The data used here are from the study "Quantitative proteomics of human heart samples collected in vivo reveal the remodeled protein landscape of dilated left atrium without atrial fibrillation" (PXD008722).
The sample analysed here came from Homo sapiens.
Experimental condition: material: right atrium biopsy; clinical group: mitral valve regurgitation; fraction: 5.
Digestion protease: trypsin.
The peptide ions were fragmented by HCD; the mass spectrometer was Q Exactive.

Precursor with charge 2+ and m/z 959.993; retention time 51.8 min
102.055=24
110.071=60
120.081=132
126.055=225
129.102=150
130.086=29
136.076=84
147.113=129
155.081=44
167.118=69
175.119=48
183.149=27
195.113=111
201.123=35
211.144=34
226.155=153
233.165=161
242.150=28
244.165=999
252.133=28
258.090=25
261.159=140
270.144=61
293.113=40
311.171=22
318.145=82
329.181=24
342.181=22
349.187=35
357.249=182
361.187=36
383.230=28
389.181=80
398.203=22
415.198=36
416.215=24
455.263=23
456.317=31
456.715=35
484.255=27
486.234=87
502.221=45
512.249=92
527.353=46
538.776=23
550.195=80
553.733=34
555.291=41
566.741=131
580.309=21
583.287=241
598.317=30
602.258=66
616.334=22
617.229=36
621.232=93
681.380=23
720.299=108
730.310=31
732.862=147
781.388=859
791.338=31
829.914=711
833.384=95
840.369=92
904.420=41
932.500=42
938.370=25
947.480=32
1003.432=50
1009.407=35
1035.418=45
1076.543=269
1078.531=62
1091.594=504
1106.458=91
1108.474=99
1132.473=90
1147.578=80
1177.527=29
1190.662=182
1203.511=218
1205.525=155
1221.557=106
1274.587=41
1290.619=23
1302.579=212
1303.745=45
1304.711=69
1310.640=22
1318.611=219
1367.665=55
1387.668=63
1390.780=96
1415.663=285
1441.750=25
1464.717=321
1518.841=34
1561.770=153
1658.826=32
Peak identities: 147.113 is y1 +K; 244.165 is y2 +P; 357.249 is y3 +L; 456.317 is y4 +V; 527.353 is y5 +A; 1076.543 is y9; 538.776 is y9++; 1147.578 is y10 +A; 1310.640 is y11 +Y; 1367.665 is y12 +G; 1464.717 is y13 +P; 732.862 is y13++; 1561.770 is y14 +P; 781.388 is y14++; 1658.826 is y15 +P; 829.914 is y15++; 261.159 is b2 +FL; 455.263 is b4 +PP; 129.102 is y1-H2O; 130.086 is y1-NH3; 226.155 is y2-H2O; 233.165 is a2; 155.081 is internal-PG; 167.118 is internal-PP-CO; 183.149 is internal-LP-CO; 195.113 is internal-PP; 211.144 is internal-LP; 252.133 is internal-PPG; 258.090 is internal-PC[Carbamidomethyl]; 293.113 is internal-YE; 318.145 is internal-PGY; 349.187 is internal-PPPG; 389.181 is internal-PGYA; 415.198 is internal-PPGY; 486.234 is internal-PPGYA; 512.249 is internal-PPPGY; 550.195 is internal-PC[Carbamidomethyl]YE; 583.287 is internal-PPPGYA; 621.232 is internal-PC[Carbamidomethyl]YEA; 720.299 is internal-PC[Carbamidomethyl]YEAV; 102.055 is immonium E; 120.081 is immonium F; 136.076 is immonium Y
Ranking: {"FLPPPGYAPC[Carbamidomethyl]YEAVLPK": 0.99}
Molecular formula: C93H135N19O23S
Theoretical neutral mass: 1917.9699 Da
Intensity explained: 59%
Cleavages seen: 12 of 16
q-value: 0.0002
Species: Homo sapiens